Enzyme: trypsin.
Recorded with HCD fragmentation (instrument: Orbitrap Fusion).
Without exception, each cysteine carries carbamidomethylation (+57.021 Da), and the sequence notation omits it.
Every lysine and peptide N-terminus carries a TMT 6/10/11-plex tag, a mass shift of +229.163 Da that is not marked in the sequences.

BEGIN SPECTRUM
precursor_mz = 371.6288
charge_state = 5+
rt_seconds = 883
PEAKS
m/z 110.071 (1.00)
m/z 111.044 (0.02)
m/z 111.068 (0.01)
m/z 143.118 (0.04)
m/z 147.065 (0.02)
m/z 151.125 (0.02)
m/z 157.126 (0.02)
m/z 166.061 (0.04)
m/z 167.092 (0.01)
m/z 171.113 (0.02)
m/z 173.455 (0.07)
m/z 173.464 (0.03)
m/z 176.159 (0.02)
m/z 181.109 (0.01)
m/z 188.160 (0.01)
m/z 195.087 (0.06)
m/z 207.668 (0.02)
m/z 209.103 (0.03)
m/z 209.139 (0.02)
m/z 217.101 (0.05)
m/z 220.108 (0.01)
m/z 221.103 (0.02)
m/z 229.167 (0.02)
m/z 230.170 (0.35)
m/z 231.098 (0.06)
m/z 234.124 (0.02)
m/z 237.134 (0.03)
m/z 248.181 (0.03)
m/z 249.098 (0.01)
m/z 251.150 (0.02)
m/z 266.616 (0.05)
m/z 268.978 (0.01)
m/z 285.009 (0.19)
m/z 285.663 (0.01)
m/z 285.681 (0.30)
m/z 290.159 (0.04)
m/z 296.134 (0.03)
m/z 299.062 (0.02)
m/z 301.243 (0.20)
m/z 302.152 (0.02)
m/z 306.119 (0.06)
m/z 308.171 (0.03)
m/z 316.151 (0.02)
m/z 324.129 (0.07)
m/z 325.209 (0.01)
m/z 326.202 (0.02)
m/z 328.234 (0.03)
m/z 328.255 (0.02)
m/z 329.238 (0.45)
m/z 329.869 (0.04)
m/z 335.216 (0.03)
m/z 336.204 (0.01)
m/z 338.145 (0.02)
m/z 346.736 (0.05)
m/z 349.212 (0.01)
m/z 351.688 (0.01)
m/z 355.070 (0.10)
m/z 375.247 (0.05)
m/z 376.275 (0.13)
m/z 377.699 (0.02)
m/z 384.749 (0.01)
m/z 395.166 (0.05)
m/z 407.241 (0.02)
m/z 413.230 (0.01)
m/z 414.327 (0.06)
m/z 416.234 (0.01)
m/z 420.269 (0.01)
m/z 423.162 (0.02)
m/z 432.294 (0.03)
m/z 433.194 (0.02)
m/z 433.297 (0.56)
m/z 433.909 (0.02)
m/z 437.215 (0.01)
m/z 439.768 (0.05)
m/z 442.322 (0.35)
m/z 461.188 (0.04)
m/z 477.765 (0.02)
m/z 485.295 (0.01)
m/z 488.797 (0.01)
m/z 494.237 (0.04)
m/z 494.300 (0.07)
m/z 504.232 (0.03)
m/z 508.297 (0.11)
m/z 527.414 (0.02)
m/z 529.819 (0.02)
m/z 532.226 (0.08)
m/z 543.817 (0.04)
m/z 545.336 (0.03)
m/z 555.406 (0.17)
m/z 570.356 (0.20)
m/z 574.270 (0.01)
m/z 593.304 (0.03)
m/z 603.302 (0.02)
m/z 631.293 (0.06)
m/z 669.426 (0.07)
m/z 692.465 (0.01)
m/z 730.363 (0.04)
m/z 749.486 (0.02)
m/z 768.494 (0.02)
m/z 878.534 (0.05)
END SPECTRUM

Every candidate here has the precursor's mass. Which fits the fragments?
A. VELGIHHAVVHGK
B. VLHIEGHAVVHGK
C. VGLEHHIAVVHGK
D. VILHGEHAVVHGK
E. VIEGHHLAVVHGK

Select D (VILHGEHAVVHGK).

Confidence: 0.99
Annotation: 376.28 y1, 433.30 y2, 570.36 y3, 285.68 y3++, 669.43 y4, 335.22 y4++, 768.49 y5, 384.75 y5++, 420.27 y6++, 488.80 y7++, 326.20 y7+++, 433.91 y10+++, 329.24 b1, 442.32 b2, 555.41 b3, 692.47 b4, 346.74 b4++, 749.49 b5, 375.25 b5++, 878.53 b6, 439.77 b6++, 508.30 b7++, 543.82 b8++, 301.24 a1, 414.33 a2, 527.41 a3, 143.12 internal-AV-CO, 167.09 internal-HG-CO, 171.11 internal-AV, 181.11 internal-HA-CO, 195.09 internal-HG, 209.10 internal-HA, 209.14 internal-VH-CO, 237.13 internal-VH, 251.15 internal-LH, 306.12 internal-HGE-H2O, 308.17 internal-LHG, 324.13 internal-HGE, 336.20 internal-VVH, 338.15 internal-EHA, 395.17 internal-GEHA, 407.24 internal-HAVV, 437.22 internal-LHGE, 461.19 internal-HGEH, 110.07 imm H, 230.17 tag ion